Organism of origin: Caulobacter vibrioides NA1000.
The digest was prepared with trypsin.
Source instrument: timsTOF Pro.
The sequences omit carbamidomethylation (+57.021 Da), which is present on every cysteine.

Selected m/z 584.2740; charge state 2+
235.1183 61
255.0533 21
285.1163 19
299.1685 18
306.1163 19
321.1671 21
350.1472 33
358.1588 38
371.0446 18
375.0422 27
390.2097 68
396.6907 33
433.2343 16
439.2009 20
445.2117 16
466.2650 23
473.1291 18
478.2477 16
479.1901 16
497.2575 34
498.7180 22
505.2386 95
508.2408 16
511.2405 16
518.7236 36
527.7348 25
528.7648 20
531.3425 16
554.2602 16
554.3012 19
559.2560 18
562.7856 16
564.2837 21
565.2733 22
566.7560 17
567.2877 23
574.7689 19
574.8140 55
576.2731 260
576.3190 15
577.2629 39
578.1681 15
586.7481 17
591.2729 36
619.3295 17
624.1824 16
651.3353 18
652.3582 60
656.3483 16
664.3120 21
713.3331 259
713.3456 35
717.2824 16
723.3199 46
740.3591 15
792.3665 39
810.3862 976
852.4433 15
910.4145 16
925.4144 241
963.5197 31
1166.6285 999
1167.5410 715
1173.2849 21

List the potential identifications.
IEDPHADGSAR - 99%

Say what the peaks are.
390.2097 [y(4)+] | 505.2386 [y(5)+] | 576.2731 [y(6)+] | 713.3331 [y(7)+] | 810.3862 [y(8)+] | 925.4144 [y(9)+] | 527.7348 [y(10)++] | 358.1588 [b(3)+] | 396.6907 [y(8)-H2O++] | 518.7236 [y(10)-H2O++] | 1167.5410 [precursor+] | 235.1183 [PH internal] | 350.1472 [DPH internal] | 479.1901 [EDPH internal]

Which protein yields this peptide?
Citrate lyase beta subunit (CCNA_03094, A0A0H3CAR4), residues 210 to 220.